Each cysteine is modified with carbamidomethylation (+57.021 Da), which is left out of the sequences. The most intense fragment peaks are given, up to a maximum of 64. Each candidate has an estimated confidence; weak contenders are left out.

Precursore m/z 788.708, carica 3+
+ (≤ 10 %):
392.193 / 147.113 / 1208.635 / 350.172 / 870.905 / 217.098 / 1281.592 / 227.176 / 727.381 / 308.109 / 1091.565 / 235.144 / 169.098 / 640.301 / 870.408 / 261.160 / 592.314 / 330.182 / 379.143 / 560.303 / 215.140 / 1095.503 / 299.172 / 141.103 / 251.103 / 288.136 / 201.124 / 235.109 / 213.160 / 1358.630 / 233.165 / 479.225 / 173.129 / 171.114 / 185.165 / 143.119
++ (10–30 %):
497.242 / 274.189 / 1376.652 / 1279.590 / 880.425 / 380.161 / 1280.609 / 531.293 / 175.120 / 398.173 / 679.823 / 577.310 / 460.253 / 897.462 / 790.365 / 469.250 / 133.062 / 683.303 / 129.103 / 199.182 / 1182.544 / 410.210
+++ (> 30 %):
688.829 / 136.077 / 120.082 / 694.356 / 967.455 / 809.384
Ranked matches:
  FSYVIFCAPPSQSADYAGEVR [0.99]
Monoisotopic mass: 2363.0892 Da
Matched intensity: 70%
Cleavages seen: 15 of 20
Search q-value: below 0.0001
Observed mass: 2363.102 Da
Peak identities: imm(F) = 120.082 | imm(Y) = 136.077 | int AP-28 = 141.103 | int AP = 169.098 | y_1 = 175.120 | int VI-28 = 185.165 | int VI = 213.160 | b_2-18 = 217.098 | int IF-28 = 233.165 | b_2 = 235.109 | int SY = 251.103 | int IF = 261.160 | y_2 = 274.189 | int FC = 308.109 | int SYV = 350.172 | int FCA = 379.143 | b_3-18 = 380.161 | b_3 = 398.173 | y_4 = 460.253 | a_4 = 469.250 | b_4 = 497.242 | y_5 = 531.293 | b_5-18 = 592.314 | y_12^2+ = 640.301 | y_13-18^2+ = 679.823 | y_13^2+ = 688.829 | y_6 = 694.356 | y_7 = 809.384 | y_8 = 880.425 | y_9 = 967.455 | y_10 = 1095.503 | y_11 = 1182.544 | y_12 = 1279.590 | y_13-18 = 1358.630 | y_13 = 1376.652

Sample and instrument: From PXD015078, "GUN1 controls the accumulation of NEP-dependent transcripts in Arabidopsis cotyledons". The material is from Arabidopsis thaliana. Soluble protein extracts from 6-day-old seedlings grown on plates with or without the plastid translation inhibitor lincomycin were analysed by DDA proteomics to find chloroplast transit peptide fragments. Wild type and gun1 mutants were compared; the runs here are wild type (Col-0) only. Sample conditions: strain: Col-0; genotype: wild type; material: seedlings (cotyledons); treatment: lincomycin; time: 6 days after sowing; extract: soluble protein fraction. Proteolysis was carried out with trypsin. Instrument for these spectra: Q Exactive.